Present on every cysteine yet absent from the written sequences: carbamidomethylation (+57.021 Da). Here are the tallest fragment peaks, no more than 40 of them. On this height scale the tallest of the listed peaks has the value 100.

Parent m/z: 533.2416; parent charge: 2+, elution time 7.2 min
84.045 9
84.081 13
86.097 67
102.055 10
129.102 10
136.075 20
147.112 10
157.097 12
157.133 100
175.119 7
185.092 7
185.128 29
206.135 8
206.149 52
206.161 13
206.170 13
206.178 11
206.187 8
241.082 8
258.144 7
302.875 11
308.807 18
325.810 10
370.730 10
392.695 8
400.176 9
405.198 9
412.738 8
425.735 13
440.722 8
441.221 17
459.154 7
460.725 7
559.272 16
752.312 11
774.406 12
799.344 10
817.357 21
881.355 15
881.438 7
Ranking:
1. ALEEAM[Oxidation]EQ[Deamidated]K [low, 60%]
Neutral mass: 1064.469 Da
Peak assignments:
mz,ion
157.133,a2
86.097,immonium L/I
185.128,b2
817.357,y7-CH4SO
559.272,y5-CH4SO
881.355,y7
84.081,immonium K-NH3
752.312,y6
147.112,y1
129.102,y1-H2O
102.055,immonium E
84.045,immonium E-H2O
405.198,y3
258.144,y2-H2O

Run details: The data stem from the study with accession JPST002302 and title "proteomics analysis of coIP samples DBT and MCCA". This one is from Mus musculus. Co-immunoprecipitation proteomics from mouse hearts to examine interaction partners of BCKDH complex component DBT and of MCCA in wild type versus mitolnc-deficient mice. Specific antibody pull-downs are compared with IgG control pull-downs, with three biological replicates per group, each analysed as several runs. Conditions of this sample: treatment: IgG control pull-down. The protein sample was treated with trypsin for digestion. Peptides were fragmented with HCD and the spectra were recorded on Q Exactive.